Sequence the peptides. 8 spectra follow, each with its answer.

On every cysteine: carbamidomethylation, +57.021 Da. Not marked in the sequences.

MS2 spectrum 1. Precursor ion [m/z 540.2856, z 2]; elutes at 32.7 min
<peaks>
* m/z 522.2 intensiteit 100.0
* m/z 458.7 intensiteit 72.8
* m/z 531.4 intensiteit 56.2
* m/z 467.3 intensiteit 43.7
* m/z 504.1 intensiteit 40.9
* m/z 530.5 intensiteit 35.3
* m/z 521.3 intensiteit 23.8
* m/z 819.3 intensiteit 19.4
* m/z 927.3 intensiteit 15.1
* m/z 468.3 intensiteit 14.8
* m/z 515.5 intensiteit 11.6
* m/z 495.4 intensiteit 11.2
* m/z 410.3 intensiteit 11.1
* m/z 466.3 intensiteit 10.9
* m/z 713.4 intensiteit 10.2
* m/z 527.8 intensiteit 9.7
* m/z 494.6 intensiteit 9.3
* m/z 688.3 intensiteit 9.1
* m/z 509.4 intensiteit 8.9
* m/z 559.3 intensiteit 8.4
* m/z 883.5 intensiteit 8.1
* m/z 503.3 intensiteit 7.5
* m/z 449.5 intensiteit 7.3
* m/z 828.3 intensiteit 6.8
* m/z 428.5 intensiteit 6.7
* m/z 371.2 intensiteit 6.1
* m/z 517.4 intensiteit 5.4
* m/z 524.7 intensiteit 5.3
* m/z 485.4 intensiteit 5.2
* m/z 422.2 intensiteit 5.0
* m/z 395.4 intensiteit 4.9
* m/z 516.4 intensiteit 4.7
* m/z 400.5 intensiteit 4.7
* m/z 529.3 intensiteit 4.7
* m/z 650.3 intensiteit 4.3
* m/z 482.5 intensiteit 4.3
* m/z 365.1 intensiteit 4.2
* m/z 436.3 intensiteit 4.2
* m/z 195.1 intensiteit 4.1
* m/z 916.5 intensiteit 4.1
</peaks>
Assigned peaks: 365.1 = y3 +IVK[Label:13C(6)], 422.2 = y4 +G, 559.3 = y5 +H, 688.3 = y6 +E, 819.3 = y7 +M, 410.3 = y7^2, 916.5 = y8 +P, 458.7 = y8^2, 521.3 = b4, 828.3 = b7 +HGI, 927.3 = b8 +V, 503.3 = b4-H2O, 531.4 = precursor-H2O^2
Shortlist: {"YPMEHGIVK[Label:13C(6)]": "99%"}
PTMs: a heavy SILAC label on K9
Explained intensity: 39%
Taxon: Mus musculus
Stretches of unproven order: none

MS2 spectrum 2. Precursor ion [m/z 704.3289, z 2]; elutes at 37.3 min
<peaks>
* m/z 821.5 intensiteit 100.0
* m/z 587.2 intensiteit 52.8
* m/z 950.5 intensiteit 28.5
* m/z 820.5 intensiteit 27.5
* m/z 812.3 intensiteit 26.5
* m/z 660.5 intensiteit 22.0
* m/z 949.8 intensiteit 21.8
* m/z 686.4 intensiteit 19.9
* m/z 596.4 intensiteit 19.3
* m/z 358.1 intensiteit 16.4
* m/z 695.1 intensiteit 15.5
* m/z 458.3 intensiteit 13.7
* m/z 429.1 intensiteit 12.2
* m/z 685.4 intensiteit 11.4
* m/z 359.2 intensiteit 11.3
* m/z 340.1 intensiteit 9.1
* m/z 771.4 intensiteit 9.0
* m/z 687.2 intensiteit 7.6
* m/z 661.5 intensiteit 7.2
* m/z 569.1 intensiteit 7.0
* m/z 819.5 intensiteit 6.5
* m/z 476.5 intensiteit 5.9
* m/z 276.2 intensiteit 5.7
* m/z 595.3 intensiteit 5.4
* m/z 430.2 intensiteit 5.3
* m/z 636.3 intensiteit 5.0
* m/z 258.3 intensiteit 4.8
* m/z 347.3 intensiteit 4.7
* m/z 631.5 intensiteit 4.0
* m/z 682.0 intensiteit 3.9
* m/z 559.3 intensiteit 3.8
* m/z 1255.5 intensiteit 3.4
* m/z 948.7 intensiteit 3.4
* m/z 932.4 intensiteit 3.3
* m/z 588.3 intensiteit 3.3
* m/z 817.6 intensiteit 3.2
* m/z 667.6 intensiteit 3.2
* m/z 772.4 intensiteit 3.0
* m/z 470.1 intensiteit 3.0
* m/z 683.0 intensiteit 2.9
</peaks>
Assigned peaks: 596.4 = y6, 821.5 = y9 +PGA, 950.5 = y10 +E, 359.2 = b3 +DQD, 458.3 = b4 +V, 587.2 = b5 +E, 812.3 = b8 +PGA, 1255.5 = b13, 559.3 = a5, 695.1 = precursor-H2O^2, 588.3 = b5 isotope
Shortlist: {"DQDVEPGAPSMGAK[Label:13C(6)]": "90%"}
PTMs: a heavy SILAC label on K14
Explained intensity: 53%
Taxon: Mus musculus
Stretches of unproven order: D1-D3, P6-A8, P9-A13

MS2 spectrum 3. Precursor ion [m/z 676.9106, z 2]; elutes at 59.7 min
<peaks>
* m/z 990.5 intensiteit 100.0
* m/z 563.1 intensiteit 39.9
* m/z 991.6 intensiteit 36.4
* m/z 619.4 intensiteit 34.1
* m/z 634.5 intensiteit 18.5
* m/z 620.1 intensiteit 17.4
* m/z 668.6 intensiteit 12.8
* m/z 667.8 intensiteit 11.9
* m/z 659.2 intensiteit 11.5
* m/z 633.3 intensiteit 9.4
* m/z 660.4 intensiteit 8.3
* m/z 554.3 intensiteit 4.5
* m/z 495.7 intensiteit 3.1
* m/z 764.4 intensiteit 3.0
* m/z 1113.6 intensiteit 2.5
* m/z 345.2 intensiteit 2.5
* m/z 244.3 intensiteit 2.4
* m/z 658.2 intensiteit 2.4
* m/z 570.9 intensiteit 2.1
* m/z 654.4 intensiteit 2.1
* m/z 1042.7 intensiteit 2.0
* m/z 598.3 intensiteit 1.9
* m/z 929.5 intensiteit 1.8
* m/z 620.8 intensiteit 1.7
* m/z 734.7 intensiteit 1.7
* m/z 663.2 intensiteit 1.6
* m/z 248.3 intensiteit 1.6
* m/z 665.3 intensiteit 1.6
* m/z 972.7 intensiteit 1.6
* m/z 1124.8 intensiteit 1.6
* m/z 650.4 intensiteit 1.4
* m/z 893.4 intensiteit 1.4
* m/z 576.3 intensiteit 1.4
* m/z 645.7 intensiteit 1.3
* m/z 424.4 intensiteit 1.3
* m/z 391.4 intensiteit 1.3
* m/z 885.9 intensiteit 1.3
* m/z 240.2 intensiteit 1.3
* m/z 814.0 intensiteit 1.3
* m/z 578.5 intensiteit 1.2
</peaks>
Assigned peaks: 764.4 = y7, 990.5 = y9 +PE, 495.7 = y9^2, 563.1 = y10^2 +K[Label:13C(6)], 619.4 = y11^2 +L, 929.5 = b8, 1113.6 = b10 +LA, 633.3 = y6-NH3, 345.2 = b3-H2O, 667.8 = precursor-H2O^2, 991.6 = y9 isotope
Shortlist: {"DLK[Label:13C(6)]PENLLLASK[Label:13C(6)]": "99%"}
PTMs: a heavy SILAC label on K3 and a heavy SILAC label on K12
Explained intensity: 69%
Stretches of unproven order: P4-E5, N6-L8, L9-A10, S11-K12

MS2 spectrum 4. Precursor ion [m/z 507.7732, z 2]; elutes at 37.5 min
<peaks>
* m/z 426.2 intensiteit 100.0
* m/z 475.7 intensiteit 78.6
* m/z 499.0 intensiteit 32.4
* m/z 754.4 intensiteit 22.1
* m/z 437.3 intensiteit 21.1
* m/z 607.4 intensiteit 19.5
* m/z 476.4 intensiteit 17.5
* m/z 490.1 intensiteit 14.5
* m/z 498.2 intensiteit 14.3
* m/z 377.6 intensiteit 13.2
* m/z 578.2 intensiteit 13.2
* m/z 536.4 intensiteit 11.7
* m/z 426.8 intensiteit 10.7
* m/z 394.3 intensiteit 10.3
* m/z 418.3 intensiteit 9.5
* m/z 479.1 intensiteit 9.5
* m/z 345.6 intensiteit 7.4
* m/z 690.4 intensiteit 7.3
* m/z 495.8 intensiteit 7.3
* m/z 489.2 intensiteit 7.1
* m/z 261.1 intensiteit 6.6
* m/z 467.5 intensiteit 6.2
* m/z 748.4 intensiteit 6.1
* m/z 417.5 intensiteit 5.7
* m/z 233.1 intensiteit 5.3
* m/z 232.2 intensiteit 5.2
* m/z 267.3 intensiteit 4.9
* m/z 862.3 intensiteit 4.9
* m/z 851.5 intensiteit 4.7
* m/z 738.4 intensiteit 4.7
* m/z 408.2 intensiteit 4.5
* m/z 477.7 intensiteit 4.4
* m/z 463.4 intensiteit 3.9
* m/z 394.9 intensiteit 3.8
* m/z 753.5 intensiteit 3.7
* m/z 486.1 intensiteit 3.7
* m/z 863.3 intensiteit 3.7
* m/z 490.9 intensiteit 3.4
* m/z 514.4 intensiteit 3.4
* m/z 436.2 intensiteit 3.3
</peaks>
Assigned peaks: 267.3 = y2 +NK[Label:13C(6)], 437.3 = y4 +GL, 536.4 = y5 +V, 607.4 = y6 +A, 754.4 = y7 +M[Oxidation], 377.6 = y7^2, 851.5 = y8 +P, 426.2 = y8^2, 261.1 = b2 +YP, 408.2 = b3 +M[Oxidation], 479.1 = b4 +A, 578.2 = b5 +V, 748.4 = b7 +GL, 862.3 = b8 +N, 233.1 = a2, 499.0 = precursor-H2O^2
Shortlist: {"YPM[Oxidation]AVGLNK[Label:13C(6)]": "99%"}
PTMs: oxidation on M3 and a heavy SILAC label on K9
Explained intensity: 54%
Taxon: Mus musculus
Stretches of unproven order: G6-L7

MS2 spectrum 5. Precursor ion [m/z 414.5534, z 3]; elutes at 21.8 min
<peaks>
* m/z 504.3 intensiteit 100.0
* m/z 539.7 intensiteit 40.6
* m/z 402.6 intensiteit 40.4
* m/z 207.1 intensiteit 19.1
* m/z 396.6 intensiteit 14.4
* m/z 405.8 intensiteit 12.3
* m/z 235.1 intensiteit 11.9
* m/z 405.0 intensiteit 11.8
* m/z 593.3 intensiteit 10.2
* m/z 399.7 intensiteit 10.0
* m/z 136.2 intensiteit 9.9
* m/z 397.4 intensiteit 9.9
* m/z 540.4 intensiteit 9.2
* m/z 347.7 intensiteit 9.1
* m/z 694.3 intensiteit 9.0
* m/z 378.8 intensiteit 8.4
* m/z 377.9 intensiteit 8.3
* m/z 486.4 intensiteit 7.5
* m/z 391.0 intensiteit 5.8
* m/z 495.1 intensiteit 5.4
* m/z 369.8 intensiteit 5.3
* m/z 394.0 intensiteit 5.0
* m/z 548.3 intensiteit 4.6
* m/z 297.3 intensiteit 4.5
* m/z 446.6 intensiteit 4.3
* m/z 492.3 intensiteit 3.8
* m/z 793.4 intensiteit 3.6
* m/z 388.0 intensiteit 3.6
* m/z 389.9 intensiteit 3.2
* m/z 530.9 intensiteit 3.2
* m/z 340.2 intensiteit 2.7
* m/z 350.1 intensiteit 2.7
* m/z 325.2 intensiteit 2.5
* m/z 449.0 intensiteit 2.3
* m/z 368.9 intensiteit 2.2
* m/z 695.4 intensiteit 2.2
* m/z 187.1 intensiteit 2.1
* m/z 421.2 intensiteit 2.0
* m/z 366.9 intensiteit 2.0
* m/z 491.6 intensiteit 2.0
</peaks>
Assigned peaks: 391.0 = y3 +THK[Label:13C(6)], 492.3 = y4 +T, 593.3 = y5 +T, 297.3 = y5^2, 694.3 = y6 +T, 347.7 = y6^2, 793.4 = y7 +V, 397.4 = y7^2, 446.6 = y8^2 +V, 504.3 = y9^2 +D, 539.7 = y10^2 +A, 235.1 = b2 +YA, 350.1 = b3 +D, 548.3 = b5 +VV, 325.2 = b6^2 +T, 207.1 = a2, 421.2 = a4, 695.4 = y6 isotope
Shortlist: {"YADVVTTTTHK[Label:13C(6)]": "99%"}
PTMs: a heavy SILAC label on K11
Explained intensity: 59%
Taxon: Mus musculus
Stretches of unproven order: T9-K11

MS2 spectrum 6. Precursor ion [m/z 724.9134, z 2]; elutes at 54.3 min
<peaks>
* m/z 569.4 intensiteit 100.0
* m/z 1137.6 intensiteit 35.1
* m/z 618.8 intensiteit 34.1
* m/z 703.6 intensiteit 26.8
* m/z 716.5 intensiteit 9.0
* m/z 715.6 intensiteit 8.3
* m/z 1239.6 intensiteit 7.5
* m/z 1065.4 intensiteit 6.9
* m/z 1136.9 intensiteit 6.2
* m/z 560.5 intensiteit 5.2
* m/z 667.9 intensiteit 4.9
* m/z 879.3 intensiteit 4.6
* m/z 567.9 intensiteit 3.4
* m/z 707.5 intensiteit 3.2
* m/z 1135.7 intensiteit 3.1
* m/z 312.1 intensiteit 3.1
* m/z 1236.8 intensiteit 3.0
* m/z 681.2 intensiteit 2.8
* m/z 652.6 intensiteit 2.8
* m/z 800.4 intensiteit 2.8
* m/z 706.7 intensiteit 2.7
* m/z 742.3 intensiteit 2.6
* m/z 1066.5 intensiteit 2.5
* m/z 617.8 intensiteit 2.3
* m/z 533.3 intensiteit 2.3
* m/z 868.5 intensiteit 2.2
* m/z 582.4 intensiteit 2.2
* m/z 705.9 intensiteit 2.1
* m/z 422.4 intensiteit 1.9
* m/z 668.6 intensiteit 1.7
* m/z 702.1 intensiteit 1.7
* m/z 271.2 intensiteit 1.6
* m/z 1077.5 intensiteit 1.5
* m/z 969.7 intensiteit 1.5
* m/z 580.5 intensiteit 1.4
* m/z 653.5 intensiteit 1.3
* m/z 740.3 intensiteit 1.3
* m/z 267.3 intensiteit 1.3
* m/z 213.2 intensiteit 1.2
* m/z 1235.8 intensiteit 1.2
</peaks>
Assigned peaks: 868.5 = y8, 1137.6 = y11 +PAT, 569.4 = y11^2, 1236.8 = y12 +V, 618.8 = y12^2, 213.2 = b2 +LV, 312.1 = b3 +V, 1239.6 = b12, 560.5 = y11-H2O^2, 715.6 = precursor-H2O^2
Shortlist: {"LVVPATQCGSLIGK[Label:13C(6)]": "99%"}
PTMs: a heavy SILAC label on K14
Explained intensity: 65%
Taxon: Mus musculus
Stretches of unproven order: L1-V2, P4-T6, Q7-I12, G13-K14

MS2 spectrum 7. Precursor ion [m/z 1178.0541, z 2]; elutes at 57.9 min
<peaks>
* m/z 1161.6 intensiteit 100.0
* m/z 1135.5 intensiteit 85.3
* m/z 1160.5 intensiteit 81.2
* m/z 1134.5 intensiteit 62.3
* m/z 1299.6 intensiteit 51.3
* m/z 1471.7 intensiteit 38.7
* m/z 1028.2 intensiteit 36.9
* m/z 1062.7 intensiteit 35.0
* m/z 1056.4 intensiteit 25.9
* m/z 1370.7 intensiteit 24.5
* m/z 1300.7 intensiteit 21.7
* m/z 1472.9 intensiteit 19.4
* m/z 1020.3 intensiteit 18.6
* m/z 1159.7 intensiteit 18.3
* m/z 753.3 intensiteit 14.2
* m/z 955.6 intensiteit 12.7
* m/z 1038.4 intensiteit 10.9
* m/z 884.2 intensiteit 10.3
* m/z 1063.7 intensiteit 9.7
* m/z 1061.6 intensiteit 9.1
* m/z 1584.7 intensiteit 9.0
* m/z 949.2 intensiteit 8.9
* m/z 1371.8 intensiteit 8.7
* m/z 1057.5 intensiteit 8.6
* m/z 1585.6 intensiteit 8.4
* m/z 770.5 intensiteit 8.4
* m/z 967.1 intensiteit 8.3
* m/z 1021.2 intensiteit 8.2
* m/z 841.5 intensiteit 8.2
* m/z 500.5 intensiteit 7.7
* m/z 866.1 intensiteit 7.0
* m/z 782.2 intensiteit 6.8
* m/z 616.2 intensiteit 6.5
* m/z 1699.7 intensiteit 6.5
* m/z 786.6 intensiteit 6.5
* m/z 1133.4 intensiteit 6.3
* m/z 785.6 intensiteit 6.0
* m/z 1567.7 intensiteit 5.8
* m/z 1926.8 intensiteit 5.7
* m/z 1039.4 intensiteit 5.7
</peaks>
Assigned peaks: 500.5 = y4, 770.5 = y7 +QAA, 841.5 = y8 +A, 955.6 = y9 +N, 1299.6 = y12 +DQT, 1370.7 = y13 +A, 1471.7 = y14 +T, 1584.7 = y15 +I, 1699.7 = y16 +D, 1028.2 = y19^2 +PEE, 884.2 = b8, 1926.8 = b19, 753.3 = b7-H2O, 866.1 = b8-H2O, 967.1 = b9-H2O, 1038.4 = b10-H2O, 1056.4 = b10 or y10, 1300.7 = y12 isotope, 1371.8 = y13 isotope, 1472.9 = y14 isotope
Shortlist: {"EGNPEEDITADQTNAQAAALYK[Label:13C(6)]": "99%"}
PTMs: a heavy SILAC label on K22
Explained intensity: 40%
Taxon: Mus musculus
Stretches of unproven order: E1-N3, P4-E6, D11-T13, Q16-A18, L20-K22

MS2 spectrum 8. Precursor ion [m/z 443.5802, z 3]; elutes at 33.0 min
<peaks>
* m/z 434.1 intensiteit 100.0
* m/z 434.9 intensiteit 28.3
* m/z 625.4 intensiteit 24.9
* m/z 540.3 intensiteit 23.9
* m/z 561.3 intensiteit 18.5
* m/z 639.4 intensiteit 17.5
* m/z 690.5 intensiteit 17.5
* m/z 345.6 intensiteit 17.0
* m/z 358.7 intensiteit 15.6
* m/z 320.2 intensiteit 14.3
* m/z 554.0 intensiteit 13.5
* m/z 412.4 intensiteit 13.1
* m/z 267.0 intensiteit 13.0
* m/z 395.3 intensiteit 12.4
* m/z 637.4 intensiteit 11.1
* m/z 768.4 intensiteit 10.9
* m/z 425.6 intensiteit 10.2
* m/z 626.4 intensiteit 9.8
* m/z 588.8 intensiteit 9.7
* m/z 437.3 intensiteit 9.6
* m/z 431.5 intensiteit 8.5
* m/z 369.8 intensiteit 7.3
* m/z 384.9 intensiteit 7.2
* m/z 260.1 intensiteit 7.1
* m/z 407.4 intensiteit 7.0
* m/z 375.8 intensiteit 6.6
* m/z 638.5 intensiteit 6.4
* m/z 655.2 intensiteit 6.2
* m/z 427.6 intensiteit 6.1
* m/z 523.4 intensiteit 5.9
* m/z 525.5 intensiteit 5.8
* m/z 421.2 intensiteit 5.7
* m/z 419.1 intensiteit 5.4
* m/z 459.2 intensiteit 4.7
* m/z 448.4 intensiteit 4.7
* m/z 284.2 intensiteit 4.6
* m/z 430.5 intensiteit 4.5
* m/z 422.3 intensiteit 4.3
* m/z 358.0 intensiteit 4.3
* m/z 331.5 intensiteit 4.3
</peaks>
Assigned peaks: 284.2 = y2 +MK[Label:13C(6)], 412.4 = y3 +Q, 540.3 = y4 +Q, 639.4 = y5 +V, 320.2 = y5^2, 768.4 = y6 +E, 384.9 = y6^2, 448.4 = b4, 561.3 = b5 +I, 690.5 = b6 +E, 459.2 = b8^2 +VQ, 375.8 = y6-H2O^2, 395.3 = b7^2 or y3-NH3, 588.8 = b10^2 or y10-H2O^2
Shortlist: {"K[Label:13C(6)]PDTIEVQQMK[Label:13C(6)]": "99%"}
PTMs: a heavy SILAC label on K1 and a heavy SILAC label on K11
Explained intensity: 33%
Stretches of unproven order: K1-T4, M10-K11

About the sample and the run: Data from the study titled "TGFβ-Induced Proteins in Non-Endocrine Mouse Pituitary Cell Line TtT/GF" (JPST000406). Species of origin: Mus musculus. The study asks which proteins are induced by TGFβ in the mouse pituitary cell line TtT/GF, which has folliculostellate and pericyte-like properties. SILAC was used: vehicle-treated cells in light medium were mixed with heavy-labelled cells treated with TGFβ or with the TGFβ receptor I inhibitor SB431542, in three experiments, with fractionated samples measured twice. Proteolysis was carried out with trypsin. Run on LTQ Orbitrap. Low-resolution MS/MS; allow 0.5 m/z on fragment masses.